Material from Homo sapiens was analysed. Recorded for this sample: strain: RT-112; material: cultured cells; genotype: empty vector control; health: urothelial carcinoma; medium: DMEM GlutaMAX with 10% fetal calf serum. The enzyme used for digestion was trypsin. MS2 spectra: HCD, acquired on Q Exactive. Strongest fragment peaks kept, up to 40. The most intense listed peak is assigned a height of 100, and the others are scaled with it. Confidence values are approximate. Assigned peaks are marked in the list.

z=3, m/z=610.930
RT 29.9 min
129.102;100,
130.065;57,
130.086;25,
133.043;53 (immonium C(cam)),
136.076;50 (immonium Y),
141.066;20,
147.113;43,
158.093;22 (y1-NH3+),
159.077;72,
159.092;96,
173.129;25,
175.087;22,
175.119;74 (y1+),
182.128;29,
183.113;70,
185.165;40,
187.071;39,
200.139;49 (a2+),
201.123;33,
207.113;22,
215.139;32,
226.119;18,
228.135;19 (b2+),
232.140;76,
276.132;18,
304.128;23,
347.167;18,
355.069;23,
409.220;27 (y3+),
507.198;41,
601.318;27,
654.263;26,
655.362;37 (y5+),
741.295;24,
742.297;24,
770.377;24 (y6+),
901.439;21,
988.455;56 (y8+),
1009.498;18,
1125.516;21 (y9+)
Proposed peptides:
- QVC(+57.02)ASC(+57.02)HSMDFVAYR, probability 99%
Modifications: carbamidomethylation on C3 and carbamidomethylation on C6
Formula: C76H115N23O24S3
Cleavages seen: 7 of 14
Protein's organism: Homo sapiens
Measured neutral mass: 1829.768 Da
Order not fixed by the main ion series: Q1-V2, C3-C6, S8-M9, F11-V12, A13-Y14